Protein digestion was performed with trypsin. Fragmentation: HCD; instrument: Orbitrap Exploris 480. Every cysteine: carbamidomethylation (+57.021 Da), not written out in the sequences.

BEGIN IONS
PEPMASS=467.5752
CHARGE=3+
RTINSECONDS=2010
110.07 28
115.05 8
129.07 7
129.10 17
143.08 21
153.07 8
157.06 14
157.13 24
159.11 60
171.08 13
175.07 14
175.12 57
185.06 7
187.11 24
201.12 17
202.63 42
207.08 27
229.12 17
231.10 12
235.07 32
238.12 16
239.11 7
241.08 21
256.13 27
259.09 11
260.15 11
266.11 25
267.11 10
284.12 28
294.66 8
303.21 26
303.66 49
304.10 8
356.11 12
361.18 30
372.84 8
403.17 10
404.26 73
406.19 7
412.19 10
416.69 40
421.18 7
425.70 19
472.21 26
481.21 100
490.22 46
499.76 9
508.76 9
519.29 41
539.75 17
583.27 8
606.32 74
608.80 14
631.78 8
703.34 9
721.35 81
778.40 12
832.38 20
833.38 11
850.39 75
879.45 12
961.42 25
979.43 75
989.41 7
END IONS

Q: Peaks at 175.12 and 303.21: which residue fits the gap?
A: The spacing of 128.09 matches lysine (K), whose residue mass is 128.09.

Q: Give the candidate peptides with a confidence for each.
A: ALAEHTSSATEKR
Reliability: confident

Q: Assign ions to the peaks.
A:
175.12 y1 +R
303.21 y2 +K
778.40 y7
879.45 y8 +T
508.76 y9++ +H
608.80 y11++ +AE
499.76 y9-H2O++
157.13 a2
110.07 H immonium
Likely co-fragmented peptide: M(ox)SSVEEDSDTKR, 3+, precursor 467.20. Ions: b2 235.07, y3 404.26, b4 421.18, y4 519.29, y5 606.32, y6 721.35, y7 850.39, y8 979.43